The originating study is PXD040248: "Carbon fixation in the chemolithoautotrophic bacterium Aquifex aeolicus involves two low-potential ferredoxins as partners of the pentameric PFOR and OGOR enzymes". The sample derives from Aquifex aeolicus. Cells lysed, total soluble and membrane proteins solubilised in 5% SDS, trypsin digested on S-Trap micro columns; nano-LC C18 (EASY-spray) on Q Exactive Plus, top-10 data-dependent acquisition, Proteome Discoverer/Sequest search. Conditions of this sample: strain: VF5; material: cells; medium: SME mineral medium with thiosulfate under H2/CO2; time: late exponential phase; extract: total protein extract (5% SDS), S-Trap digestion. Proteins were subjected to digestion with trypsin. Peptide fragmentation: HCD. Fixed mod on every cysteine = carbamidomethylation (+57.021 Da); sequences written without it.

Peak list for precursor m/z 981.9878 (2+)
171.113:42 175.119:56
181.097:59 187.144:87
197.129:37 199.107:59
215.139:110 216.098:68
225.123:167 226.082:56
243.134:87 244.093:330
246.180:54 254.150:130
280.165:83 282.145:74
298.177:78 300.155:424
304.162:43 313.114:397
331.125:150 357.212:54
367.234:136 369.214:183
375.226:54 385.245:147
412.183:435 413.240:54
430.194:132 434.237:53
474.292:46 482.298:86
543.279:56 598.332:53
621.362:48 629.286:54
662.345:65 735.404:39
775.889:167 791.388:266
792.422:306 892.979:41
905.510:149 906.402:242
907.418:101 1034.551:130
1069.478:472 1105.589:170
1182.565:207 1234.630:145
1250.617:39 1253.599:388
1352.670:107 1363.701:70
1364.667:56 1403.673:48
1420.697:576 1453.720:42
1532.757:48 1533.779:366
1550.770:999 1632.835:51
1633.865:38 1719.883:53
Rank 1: NESVIGEEAEIGNFVEVK
How sure: 0.99
Mods: none | Elemental formula: C85H135N21O32 | Precursor error: +1.4 ppm | Intensity explained: 50% | Bond coverage: 14 of 17 | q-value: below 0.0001 | Taxon: Aquifex aeolicus | Precursor neutral mass: 1961.961 Da | Stretches of unproven order: N1-E2, G6-E7, V17-K18
Peaks accounted for: 246.180 = y2 | 375.226 = y3 | 474.292 = y4 | 621.362 = y5 | 735.404 = y6 | 792.422 = y7 | 905.510 = y8 | 1034.551 = y9 | 1105.589 = y10 | 1234.630 = y11 | 1420.697 = y13 | 1533.779 = y14 | 1632.835 = y15 | 1719.883 = y16 | 244.093 = b2 | 331.125 = b3 | 430.194 = b4 | 543.279 = b5 | 357.212 = y3-H2O | 1403.673 = y13-NH3 | 226.082 = b2-H2O | 313.114 = b3-H2O | 412.183 = b4-H2O | 216.098 = a2 | 171.113 = int(IG) | 215.139 = int(EI-CO) | 225.123 = int(EI-H2O) | 243.134 = int(EI) | 282.145 = int(IGE-H2O) | 300.155 = int(IGE)